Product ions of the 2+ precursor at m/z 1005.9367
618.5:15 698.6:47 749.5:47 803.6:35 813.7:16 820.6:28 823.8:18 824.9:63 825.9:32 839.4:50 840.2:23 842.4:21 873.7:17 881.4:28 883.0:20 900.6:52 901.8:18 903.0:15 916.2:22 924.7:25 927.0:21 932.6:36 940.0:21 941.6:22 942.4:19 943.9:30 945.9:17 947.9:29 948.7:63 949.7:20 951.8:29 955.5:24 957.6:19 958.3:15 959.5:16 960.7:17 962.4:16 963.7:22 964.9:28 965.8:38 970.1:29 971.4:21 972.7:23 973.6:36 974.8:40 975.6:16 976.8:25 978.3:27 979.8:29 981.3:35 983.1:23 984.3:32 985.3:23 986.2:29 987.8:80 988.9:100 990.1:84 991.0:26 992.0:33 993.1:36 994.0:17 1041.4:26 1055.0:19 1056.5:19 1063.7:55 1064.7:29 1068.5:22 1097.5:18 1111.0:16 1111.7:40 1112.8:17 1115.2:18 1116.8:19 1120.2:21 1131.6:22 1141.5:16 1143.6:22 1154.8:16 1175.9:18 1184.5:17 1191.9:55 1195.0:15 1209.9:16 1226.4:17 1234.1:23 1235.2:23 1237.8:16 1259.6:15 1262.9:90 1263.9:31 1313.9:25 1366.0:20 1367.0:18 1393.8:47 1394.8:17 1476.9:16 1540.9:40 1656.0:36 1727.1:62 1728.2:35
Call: FHADFMAQYSDYSVSSR
Match confidence: 99%
Calculated monoisotopic mass: 2009.8578 Da | Precursor error: +0.5 ppm | Bond coverage: 12 of 16 | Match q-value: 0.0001 | Organism: Selaginella moellendorffii
Labelled peaks:
  618.5 b5
  698.6 y6
  749.5 b6
  813.7 y7
  820.6 b7
  900.6 y8
  901.8 y8 isotope
  932.6 y16 2+
  948.7 b8
  949.7 b8 isotope
  1063.7 y9
  1064.7 y9 isotope
  1111.7 b9
  1112.8 b9 isotope
  1191.9 y10
  1262.9 y11
  1263.9 y11 isotope
  1313.9 b11
  1393.8 y12
  1394.8 y12 isotope
  1476.9 b12
  1540.9 y13
  1656.0 y14
  1727.1 y15
  1728.2 y15 isotope

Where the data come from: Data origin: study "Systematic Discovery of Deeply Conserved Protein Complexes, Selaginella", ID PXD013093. Sample: Selaginella moellendorffii. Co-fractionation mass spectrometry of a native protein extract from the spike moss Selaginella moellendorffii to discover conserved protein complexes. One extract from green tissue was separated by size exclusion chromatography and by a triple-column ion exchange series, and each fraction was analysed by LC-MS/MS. Recorded for this sample: run type: fraction series; material: green tissue; extract: native protein extract, size exclusion chromatography; fraction: SEC fraction 26. The protein sample was treated with trypsin for digestion. Instrument used: Orbitrap Fusion Lumos. Fragment masses are of low resolution, good to about 0.5 m/z.